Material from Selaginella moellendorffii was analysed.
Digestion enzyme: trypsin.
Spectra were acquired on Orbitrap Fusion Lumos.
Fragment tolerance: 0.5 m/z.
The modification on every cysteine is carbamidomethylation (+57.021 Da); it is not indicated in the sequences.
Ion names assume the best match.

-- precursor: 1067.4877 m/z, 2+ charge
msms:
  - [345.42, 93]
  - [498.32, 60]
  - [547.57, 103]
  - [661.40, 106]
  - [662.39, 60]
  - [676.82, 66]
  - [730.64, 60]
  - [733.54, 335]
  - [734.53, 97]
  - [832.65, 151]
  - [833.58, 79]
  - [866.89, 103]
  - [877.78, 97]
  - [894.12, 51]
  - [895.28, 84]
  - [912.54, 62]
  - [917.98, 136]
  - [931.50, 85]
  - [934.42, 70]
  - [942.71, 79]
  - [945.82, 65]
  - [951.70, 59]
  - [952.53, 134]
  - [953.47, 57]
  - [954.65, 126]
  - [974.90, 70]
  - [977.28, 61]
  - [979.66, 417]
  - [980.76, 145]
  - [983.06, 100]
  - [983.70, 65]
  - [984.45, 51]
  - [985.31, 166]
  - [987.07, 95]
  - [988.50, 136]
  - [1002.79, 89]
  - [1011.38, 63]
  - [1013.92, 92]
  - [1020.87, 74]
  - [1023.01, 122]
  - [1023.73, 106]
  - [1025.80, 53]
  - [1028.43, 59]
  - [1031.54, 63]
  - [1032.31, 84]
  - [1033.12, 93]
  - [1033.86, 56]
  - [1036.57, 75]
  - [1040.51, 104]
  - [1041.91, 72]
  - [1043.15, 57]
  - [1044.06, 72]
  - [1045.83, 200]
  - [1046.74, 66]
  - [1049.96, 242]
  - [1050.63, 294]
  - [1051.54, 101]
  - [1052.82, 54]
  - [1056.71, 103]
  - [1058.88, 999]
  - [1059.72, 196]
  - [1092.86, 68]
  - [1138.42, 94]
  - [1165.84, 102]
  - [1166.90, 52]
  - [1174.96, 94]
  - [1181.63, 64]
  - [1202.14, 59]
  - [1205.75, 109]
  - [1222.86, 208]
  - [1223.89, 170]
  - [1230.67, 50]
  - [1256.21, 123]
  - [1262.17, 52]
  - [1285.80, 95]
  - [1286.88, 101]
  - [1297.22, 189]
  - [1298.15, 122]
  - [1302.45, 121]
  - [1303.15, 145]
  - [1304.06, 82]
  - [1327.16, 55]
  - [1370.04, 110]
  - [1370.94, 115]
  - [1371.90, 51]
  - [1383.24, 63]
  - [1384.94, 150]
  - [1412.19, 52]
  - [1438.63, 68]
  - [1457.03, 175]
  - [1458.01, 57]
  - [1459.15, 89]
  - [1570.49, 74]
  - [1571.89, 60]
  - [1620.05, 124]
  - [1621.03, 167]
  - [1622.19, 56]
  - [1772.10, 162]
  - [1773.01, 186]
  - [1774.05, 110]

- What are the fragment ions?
  345.42 -> y3+ | 547.57 -> y5+ | 733.54 -> y6+ | 832.65 -> y7+ | 979.66 -> y8+ | 1165.84 -> y9+ | 1222.86 -> y10+ | 1457.03 -> y12+ | 1620.05 -> y13+ | 912.54 -> b8+ | 1205.75 -> y10-NH3+ | 498.32 -> b5-NH3+ | 661.40 -> b6-NH3+ | 951.70 -> b9-H2O+ | 952.53 -> b9-NH3+ | 1285.80 -> b11-NH3+ | 1058.88 -> precursor-H2O++ | 662.39 -> b6-NH3+ isotope | 734.53 -> y6+ isotope | 833.58 -> y7+ isotope | 953.47 -> b9-NH3+ isotope | 980.76 -> y8+ isotope | 1166.90 -> y9+ isotope | 1223.89 -> y10+ isotope | 1458.01 -> y12+ isotope

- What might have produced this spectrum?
  QPSSDYSFGWFVWSDGIR
Confidence in the match: 99%
Lower-ranked matches: none

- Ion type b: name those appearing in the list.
  b8.

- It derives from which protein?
  Uncharacterized protein (SELMODRAFT_443286, D8S074), residues 719 to 736 (shared; other genes: 1).

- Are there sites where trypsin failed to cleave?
  Count: 0.